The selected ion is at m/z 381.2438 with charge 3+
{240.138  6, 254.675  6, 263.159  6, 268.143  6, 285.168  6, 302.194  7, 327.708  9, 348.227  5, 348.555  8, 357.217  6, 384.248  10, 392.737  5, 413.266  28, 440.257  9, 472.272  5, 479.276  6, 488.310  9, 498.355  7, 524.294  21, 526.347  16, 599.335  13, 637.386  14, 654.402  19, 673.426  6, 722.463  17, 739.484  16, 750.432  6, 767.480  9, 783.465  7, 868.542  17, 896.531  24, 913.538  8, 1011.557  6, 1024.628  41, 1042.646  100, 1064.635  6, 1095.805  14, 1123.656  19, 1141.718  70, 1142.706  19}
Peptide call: RQKLQLEKV
Estimated confidence: high, 99%
Theoretical neutral mass: 1140.6979 Da; Explained intensity: 55%; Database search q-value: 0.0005; Observed mass: 1140.710 Da; Stretches of unproven order: R1-Q2
Ions assigned: 1141.718 [p]; 1024.628 [b(8)]; 413.266 [b(3)]; 896.531 [b(7)]; 1142.706 [p M+1]; 654.402 [b(5)]; 868.542 [a(7)]; 526.347 [b(4)]; 637.386 [b(5)-NH3]; 599.335 [y(5)-NH3]; 384.248 [b(6)^2+]; 767.480 [b(6)]; 327.708 [b(5)^2+]; 440.257 [b(7)-NH3^2+]; 488.310 [y(4)]; 498.355 [a(4)]; 268.143 [b(2)-NH3]; 357.217 [y(3)-H2O]; 254.675 [b(4)-H2O^2+]; 285.168 [b(2)]

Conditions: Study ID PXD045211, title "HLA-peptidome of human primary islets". Species of origin: Homo sapiens. Recorded for this sample: material: pancreatic islets; clinical group: non-diabetic donor; treatment: none (untreated); extract: HLA class I-bound peptides (W6/32 immunoprecipitation). Keep in mind that nobody digested this sample with a protease before measuring it. Acquisition instrument: timsTOF SCP.